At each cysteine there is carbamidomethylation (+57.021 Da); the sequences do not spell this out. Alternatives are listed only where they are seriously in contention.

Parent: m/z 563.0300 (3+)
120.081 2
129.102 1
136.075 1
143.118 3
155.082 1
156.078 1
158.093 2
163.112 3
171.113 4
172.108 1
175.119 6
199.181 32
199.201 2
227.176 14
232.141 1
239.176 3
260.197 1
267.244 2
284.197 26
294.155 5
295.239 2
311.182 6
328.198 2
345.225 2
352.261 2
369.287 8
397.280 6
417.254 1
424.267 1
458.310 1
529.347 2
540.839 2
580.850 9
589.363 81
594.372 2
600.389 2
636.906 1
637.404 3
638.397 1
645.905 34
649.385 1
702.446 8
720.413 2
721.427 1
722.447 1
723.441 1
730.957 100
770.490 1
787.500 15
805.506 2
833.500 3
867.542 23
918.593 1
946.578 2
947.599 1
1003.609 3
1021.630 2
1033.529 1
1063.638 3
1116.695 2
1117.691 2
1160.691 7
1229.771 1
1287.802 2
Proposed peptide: LLGLLPGRPGLAALLGR 0.99
Molecular formula: C78H139N23O18
Matched intensity: 87%
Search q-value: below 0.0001
Protein's organism: Homo sapiens
Neutral mass: 1686.068 Da
Residues whose order the peaks leave open: G7-R8, G10-L11
Identified fragments: 143.118 [internal-LG-CO] | 155.082 [internal-PG] | 158.093 [y1-NH3] | 171.113 [internal-LG] | 175.119 [y1] | 199.181 [a2] | 227.176 [b2] | 232.141 [y2] | 284.197 [b3] | 311.182 [internal-PGR] | 328.198 [y3-NH3] | 345.225 [y3] | 369.287 [a4] | 397.280 [b4] | 424.267 [internal-LPGR] | 458.310 [y4] | 529.347 [y5] | 540.839 [y11++] | 580.850 [y12-NH3++] | 589.363 [y12++] | 600.389 [y6] | 645.905 [y13++] | 702.446 [y14++] | 722.447 [y15-NH3++] | 730.957 [y15++] | 770.490 [y8] | 787.500 [y16++] | 867.542 [y9] | 1063.638 [y11-NH3] | 1160.691 [y12-NH3] | 1229.771 [b13]

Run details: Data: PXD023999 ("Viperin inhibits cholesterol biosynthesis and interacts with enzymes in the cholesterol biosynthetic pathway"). organism=Homo sapiens. Conditions of this sample: strain: HEK293T; material: cells; genotype: 3x-FLAG-viperin overexpression; treatment: anti-FLAG pull-down; extract: anti-FLAG immunoprecipitation. Digestion enzyme: trypsin. Run on Orbitrap Fusion, fragmented with HCD.